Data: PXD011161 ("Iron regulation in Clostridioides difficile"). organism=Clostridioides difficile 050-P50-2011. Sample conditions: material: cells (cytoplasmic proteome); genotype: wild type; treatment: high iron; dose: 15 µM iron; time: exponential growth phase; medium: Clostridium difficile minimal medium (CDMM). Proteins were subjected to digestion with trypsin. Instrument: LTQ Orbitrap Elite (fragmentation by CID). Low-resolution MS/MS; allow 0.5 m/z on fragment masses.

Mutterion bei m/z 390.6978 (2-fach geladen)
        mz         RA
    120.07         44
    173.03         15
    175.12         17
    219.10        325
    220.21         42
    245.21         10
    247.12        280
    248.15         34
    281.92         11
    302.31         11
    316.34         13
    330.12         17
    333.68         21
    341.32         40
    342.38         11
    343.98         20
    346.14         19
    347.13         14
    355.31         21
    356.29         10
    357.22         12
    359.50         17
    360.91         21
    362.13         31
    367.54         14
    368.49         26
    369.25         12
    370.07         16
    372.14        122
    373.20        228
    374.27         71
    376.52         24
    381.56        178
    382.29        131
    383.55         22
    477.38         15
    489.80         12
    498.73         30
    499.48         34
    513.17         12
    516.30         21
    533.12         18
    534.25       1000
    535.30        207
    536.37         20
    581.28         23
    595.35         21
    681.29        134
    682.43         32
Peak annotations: 534.25 y5, 681.29 y6 +F, 341.32 y6(2+), 247.12 b2 +VF, 516.30 y5-H2O, 219.10 a2, 381.56 parent-H2O(2+), 120.07 imm(F), 535.30 y5 isotope, 682.43 y6 isotope
Match: VFGTNDK
Match confidence: 95%
Modified residues: none
Formula: C34H53N9O12
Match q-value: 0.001
Species: Clostridioides difficile
Order not shown by the fragments: G3-K7